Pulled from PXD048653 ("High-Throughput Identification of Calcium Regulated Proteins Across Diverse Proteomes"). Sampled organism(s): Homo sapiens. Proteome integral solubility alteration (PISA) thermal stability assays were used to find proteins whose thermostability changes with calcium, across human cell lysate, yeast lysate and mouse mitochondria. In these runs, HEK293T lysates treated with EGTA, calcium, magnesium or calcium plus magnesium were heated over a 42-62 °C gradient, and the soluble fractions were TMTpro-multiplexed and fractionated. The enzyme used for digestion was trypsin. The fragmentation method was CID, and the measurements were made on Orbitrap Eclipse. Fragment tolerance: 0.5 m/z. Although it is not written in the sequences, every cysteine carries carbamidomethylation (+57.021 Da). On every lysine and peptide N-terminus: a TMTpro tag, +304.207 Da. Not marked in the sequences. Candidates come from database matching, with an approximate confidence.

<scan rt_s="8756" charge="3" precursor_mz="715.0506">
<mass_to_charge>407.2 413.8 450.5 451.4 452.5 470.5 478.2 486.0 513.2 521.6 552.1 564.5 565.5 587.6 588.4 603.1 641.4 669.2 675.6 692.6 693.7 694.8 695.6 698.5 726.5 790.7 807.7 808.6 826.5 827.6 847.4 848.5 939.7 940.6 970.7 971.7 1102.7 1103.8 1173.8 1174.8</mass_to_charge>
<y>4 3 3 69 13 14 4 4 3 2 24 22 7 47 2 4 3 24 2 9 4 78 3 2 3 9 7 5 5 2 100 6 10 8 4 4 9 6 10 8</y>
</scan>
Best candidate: DFQMLYAYDQLK, probability 99%
Modified residues: only the fixed ones; Elemental formula: C87[13C]14H153N17[15N]4O27S; Mass error: -0.8 ppm; Cleavages seen: 8 of 11; Order not shown by the fragments: D1-M4
Marked peaks: y1 451.4, y1 iso1 452.5, b5^2 470.5, y5^2 486.0, y6^2 521.6, b6^2 552.1, y2 564.5, y2 iso1 565.5, b7^2 587.6, y7^2 603.1, b8^2 669.2, y3-17 675.6, y3 692.6, y3 iso1 693.7, b9^2 726.5, b10^2 790.7, y4 807.7, b4 826.5, b4 iso1 827.6, b5 939.7, b5 iso1 940.6, y5 970.7, b6 1102.7, b6 iso1 1103.8, b7 1173.8, b7 iso1 1174.8